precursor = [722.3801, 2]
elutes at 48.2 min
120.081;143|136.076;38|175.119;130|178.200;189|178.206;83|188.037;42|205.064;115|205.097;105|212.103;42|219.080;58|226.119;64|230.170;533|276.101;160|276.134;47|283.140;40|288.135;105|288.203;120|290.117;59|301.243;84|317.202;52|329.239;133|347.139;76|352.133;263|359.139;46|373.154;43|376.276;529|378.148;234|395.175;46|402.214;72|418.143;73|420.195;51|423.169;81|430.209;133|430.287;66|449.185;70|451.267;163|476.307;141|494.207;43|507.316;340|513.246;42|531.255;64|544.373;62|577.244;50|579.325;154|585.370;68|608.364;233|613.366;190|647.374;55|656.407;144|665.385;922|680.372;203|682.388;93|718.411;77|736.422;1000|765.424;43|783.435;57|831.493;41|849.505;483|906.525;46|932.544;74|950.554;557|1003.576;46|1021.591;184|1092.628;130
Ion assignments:
mz,ion
120.08,immonium F
205.06,internal-GM[Oxidation]
205.10,b2
219.08,internal-M[Oxidation]A
230.17,tag ion
276.10,internal-GM[Oxidation]A
288.14,b3-64
290.12,internal-M[Oxidation]AA
347.14,internal-GM[Oxidation]AA
352.13,b3
376.28,y1
395.18,a4
423.17,b4
430.21,b5-64
494.21,b5
507.32,y2
531.26,b6-64
577.24,b6-18
608.36,y3
647.37,y4-18
665.39,y4
718.41,y5-18
736.42,y5
831.49,y6-18
849.51,y6
932.54,y7-18
950.55,y7
1003.58,y8-18
1021.59,y8
1092.63,y9
Sequence: FGM[Oxidation]AATLAGTMK[TMT6plex]
Probability correct: 99%
Elemental formula: C60[13C]4H107N14[15N]O18S2
Calculated mass: 1442.7464 Da
Explained intensity: 68%
Species: Mus musculus
Neutral mass: 1442.746 Da
Stretches of unproven order: F1-G2

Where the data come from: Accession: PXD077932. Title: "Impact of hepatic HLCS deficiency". Origin (species): Mus musculus. Recorded for this sample: run type: fraction series; material: liver; genotype: Hlcs floxed; time: 24 h fasted; tmt mix: eGFP-injected control and iCre-injected Hlcs liver knockout; fraction: 3. enzyme=trypsin. Spectra from Orbitrap Fusion Lumos, fragmentation method HCD.